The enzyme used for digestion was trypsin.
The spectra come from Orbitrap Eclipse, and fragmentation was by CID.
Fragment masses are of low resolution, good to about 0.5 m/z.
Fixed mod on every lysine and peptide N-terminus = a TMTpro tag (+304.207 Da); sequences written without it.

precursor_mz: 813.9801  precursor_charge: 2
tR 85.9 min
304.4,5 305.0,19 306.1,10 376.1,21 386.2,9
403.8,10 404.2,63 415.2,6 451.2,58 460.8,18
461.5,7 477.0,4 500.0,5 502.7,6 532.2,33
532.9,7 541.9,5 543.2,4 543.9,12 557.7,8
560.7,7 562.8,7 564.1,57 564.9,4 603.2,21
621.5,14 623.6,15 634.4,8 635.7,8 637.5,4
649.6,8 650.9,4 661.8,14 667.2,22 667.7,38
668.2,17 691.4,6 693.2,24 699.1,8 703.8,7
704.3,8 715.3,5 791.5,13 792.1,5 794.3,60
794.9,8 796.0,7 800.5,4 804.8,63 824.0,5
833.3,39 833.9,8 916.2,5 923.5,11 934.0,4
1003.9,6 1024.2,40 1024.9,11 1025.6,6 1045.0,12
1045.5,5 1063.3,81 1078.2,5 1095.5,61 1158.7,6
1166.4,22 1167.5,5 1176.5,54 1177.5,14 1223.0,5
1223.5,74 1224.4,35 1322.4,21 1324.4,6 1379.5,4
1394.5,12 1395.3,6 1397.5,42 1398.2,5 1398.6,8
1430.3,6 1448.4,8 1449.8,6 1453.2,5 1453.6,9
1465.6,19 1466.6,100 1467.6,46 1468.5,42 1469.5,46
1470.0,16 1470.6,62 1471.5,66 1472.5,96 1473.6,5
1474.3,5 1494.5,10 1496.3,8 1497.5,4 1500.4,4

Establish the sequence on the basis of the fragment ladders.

The precursor at m/z 813.9801 with charge 2+ has a neutral mass of 1625.946 Da.

y-ion ladder, read starting at the C-terminus, from H2O plus a proton (19.018):
y1 451.2: +432.2 = K(+304.21)
y2 564.1: +112.9 = L/I
y3 693.2: +129.1 = E
y4 794.3: +101.1 = T
y5 923.5: +129.2 = E
y6 1024.2: +100.7 = T
y7 1095.5: +71.3 = A
y8 1166.4: +70.9 = A
y9 1223.5: +57.1 = G
Subtracting the last y ion from MH+: 403.5 = V with the terminal +304.21

b ions in order from the N-terminus, measured from a proton (1.007):
b1 404.2: +403.2 = V with the terminal +304.21
b(n) 532.2: +128.0 = a gap that may be Q, or A + G (this step gives no order)
b(n) 603.2: +71.0 = A
b(n) 704.3: +101.1 = T
b(n) 833.3: +129.0 = E
b(n) 1063.3: +230.0 = a gap that may be D + D, or E + T, or M + V (this step gives no order)
b(n) 1176.5: +113.2 = L/I
Mass difference, last b ion to MH+ minus H2O: 432.4 = K(+304.21)

Record: peptide VGAATETELK, matched; mass 1625.949 Da, calculated. The ladders do not distinguish L from I.

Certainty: secure
Fragment annotation:
1063.3: b8
1223.5: y9
804.8: precursor-H2O++
404.2: b1
1095.5: y7
794.3: y4
451.2: y1
564.1: y2
1176.5: b9
1024.2: y6
833.3: b6
1224.4: y9 13C
532.2: b3
693.2: y3
1166.4: y8
376.1: a1
603.2: b4
1177.5: b9 13C
923.5: y5
704.3: b5
1167.5: y8 13C
564.9: y2 13C